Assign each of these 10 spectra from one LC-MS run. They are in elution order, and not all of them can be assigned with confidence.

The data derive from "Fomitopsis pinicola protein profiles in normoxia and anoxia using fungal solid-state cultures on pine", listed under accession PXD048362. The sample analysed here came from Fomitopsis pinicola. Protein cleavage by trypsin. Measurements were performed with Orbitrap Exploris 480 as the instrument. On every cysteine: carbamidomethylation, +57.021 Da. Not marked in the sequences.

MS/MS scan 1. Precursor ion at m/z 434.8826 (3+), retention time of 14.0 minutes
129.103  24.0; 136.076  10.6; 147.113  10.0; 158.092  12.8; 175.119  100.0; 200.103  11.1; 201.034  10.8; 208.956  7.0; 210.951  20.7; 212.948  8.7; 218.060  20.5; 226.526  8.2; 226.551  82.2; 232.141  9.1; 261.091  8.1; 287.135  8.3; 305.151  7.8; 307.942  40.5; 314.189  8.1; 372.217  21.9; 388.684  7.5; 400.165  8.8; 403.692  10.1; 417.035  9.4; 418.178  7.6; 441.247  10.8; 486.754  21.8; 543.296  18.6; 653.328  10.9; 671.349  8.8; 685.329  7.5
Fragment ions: 175.119 is y1, 372.217 is y6++, 486.754 is y8++, 543.296 is y9++, 218.060 is b2, 158.092 is y1-NH3
Candidate: GCINDANNIRR
Confidence: very likely

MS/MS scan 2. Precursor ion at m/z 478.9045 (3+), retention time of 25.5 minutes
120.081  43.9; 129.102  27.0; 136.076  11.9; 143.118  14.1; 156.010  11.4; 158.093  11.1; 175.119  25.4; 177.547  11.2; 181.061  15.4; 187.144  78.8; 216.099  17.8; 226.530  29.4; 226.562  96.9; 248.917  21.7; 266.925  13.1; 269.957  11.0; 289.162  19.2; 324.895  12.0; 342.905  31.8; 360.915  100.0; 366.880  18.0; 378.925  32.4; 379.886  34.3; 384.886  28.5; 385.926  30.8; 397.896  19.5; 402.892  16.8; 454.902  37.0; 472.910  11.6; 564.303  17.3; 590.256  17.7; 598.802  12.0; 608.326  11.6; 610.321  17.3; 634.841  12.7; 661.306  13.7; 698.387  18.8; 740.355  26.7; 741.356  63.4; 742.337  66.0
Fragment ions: 175.119 is y1, 289.162 is y3, 590.256 is y6, 661.306 is y12++, 698.387 is b6, 158.093 is y1-NH3, 120.081 is F immonium
Candidate: ILREEGFGEDGGR
Confidence: likely

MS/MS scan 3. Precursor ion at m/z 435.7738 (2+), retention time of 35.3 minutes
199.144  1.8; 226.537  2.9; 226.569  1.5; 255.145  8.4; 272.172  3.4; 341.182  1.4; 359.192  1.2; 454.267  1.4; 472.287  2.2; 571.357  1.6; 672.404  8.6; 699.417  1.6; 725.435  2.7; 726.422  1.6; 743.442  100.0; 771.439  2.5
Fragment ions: 571.357 is y5, 672.404 is y6, 199.144 is b2
Candidate: VVTPVVTR
Confidence: likely

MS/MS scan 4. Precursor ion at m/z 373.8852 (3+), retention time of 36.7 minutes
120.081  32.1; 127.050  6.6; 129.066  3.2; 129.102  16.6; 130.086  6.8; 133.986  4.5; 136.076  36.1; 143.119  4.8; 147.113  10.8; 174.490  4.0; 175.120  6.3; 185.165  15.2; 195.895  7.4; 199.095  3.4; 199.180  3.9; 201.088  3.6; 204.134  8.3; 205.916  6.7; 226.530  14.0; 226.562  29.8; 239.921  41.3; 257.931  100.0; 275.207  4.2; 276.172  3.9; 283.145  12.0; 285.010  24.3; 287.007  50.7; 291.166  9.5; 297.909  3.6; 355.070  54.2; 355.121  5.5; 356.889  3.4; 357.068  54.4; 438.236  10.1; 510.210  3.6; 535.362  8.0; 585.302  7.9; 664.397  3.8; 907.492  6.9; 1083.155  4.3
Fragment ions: 147.113 is y1, 275.207 is y2, 535.362 is y4, 664.397 is y5, 907.492 is y8, 129.102 is y1-H2O, 130.086 is y1-NH3, 438.236 is b5-H2O, 185.165 is a2, 120.081 is F immonium
Candidate: VIGDAELFKK
Confidence: very likely

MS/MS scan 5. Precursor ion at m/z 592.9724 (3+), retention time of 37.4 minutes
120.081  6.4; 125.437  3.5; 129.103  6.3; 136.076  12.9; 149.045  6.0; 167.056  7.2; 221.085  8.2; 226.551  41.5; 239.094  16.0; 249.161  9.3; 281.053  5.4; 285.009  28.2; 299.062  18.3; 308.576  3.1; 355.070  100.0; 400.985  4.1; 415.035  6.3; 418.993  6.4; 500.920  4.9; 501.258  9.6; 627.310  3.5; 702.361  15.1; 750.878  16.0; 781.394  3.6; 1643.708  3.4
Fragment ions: 702.361 is y12++, 750.878 is y13++, 500.920 is y13+++, 129.103 is y1-H2O, 249.161 is a2, 136.076 is Y immonium
Candidate: IYPPEESETDRLVTK
Confidence: toss-up

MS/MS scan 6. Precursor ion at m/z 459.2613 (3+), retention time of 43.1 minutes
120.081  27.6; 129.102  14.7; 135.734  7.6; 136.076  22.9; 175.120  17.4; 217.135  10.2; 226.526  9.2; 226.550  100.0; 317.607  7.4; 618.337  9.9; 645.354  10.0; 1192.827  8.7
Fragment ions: 175.120 is y1, 645.354 is y5, 217.135 is b3++, 618.337 is b5, 136.076 is Y immonium
Candidate: YRLNAIEVEIR
Confidence: very likely

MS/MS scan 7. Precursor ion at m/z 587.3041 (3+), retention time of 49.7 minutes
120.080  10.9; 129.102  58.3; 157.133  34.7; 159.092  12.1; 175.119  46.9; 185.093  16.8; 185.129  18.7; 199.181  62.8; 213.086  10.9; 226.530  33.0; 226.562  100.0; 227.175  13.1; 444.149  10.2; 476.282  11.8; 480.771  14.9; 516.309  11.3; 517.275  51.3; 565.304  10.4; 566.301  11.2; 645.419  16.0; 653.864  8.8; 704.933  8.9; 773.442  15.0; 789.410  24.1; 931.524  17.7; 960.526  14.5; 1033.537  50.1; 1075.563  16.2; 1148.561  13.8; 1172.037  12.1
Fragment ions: 175.119 is y1, 565.304 is y4, 1033.537 is y9, 517.275 is y9++, 1148.561 is y10, 227.175 is b2, 199.181 is a2, 120.080 is F immonium
Candidate: LIENAADPGSNLFKDR
Confidence: very likely

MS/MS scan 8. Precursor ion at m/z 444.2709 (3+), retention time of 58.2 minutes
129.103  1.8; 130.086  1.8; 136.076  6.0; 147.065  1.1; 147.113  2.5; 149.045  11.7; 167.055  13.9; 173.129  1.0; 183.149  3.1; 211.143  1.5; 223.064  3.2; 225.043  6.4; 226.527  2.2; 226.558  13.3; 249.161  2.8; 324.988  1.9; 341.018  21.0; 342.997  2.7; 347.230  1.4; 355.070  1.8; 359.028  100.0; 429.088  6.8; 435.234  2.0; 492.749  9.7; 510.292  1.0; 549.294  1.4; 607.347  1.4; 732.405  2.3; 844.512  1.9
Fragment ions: 147.113 is y1, 844.512 is y7, 129.103 is y1-H2O, 130.086 is y1-NH3, 249.161 is a2, 136.076 is Y immonium
Candidate: YLPILIDKVEK
Confidence: toss-up

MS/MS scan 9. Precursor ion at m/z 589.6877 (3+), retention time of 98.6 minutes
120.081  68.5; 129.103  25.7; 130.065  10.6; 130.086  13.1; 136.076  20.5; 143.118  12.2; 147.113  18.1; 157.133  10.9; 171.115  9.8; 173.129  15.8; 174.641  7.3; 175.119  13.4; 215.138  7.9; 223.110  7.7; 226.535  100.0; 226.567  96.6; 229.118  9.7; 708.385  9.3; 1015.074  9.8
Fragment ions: none made
Candidate: no reliable match

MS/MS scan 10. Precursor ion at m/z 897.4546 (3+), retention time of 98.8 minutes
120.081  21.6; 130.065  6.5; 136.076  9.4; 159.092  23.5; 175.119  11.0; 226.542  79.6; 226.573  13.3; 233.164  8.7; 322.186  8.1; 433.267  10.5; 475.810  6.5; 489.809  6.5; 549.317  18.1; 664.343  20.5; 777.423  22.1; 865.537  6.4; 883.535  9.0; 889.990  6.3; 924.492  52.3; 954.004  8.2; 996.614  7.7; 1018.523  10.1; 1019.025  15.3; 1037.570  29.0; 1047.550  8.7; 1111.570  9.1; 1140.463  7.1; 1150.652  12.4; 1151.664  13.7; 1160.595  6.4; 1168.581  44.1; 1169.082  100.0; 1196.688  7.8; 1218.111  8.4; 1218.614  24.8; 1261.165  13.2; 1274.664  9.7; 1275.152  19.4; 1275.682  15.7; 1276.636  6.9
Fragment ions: none made
Candidate: no peptide assigned